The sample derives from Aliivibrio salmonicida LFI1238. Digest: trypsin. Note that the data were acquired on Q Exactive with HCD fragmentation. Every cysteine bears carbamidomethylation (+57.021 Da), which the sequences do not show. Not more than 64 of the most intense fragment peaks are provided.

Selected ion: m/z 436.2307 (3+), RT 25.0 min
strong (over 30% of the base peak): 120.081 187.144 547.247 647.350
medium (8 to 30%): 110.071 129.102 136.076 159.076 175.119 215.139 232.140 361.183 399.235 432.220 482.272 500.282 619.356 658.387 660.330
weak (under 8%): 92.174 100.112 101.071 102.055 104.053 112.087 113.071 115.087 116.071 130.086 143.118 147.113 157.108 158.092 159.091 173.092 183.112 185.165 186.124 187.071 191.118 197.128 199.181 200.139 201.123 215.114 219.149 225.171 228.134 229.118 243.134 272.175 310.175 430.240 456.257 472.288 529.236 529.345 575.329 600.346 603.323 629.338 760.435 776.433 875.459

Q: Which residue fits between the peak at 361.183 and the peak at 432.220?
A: The match is alanine (A): gap 71.037, residue mass 71.037.

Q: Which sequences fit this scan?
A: RLETFLDAEGR, probability 0.99

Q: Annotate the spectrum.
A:
imm E	102.055
imm R-NH3	112.087
imm F	120.081
y1-H2O+	157.108
y1-NH3+	158.092
internal DA-CO	159.076
y1+	175.119
internal DA	187.071
b3-H2O++	191.118
internal LD-CO	201.123
y2-NH3+	215.114
internal LE-CO	215.139
internal LD	229.118
y2+	232.140
internal LE	243.134
y3+	361.183
b3+	399.235
y4+	432.220
a4+	472.288
b4-H2O+	482.272
b4+	500.282
y5-H2O+	529.236
y5+	547.247
a5+	619.356
b5-H2O+	629.338
b5+	647.350
y6+	660.330
b6+	760.435
b7+	875.459

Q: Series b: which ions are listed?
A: b3, b4, b5, b6 and b7.

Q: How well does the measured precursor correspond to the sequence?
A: We calculate m/z 436.2298, so the error is +2.0 ppm.